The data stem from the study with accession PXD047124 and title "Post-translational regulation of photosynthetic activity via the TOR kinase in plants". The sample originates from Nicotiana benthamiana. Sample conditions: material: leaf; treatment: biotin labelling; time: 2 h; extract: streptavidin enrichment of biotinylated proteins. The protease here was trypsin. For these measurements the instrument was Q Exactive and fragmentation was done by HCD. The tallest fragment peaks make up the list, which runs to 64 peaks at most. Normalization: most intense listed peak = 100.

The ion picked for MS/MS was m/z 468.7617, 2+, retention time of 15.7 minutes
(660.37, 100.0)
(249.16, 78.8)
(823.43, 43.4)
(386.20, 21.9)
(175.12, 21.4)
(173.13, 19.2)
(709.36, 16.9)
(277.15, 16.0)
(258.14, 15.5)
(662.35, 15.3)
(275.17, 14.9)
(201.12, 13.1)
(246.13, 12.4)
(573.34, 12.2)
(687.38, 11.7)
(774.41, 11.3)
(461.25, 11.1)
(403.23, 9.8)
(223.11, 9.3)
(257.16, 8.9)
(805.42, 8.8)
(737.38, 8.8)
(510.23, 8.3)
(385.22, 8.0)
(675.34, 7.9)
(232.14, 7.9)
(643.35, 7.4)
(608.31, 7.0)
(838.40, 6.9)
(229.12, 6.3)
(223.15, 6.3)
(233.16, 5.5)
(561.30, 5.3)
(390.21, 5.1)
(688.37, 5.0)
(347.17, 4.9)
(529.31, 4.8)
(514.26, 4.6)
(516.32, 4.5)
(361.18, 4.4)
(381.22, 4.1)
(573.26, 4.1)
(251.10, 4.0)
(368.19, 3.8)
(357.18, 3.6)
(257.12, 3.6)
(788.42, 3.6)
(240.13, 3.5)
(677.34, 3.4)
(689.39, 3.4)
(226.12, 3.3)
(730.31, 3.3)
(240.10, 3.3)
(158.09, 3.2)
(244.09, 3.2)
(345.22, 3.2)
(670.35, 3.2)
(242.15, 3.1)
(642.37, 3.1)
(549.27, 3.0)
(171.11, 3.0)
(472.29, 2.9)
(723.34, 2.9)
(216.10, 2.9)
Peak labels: y2 +QK at 275.17, y3 +Q at 403.23, y4 +L at 516.32, y5 +G at 573.34, y6 +S at 660.37, y7 +Y at 823.43, b2 +IY at 277.15, b6 at 662.35, y2-H2O at 257.16, y2-NH3 at 258.14, y3-H2O at 385.22, y3-NH3 at 386.20, y6-H2O at 642.37, y6-NH3 at 643.35, y7-H2O at 805.42, a2 at 249.16, int(GL) at 171.11, int(YS-CO) at 223.11, int(LQ) at 242.15, int(YS) at 251.10, int(QQ) at 257.12
Likeliest peptide: IYSGLQQK (0.99)
PTMs: none
Molecular formula: C42H69N11O13
Explained intensity: 58%
Backbone bonds with an ion: 6 of 7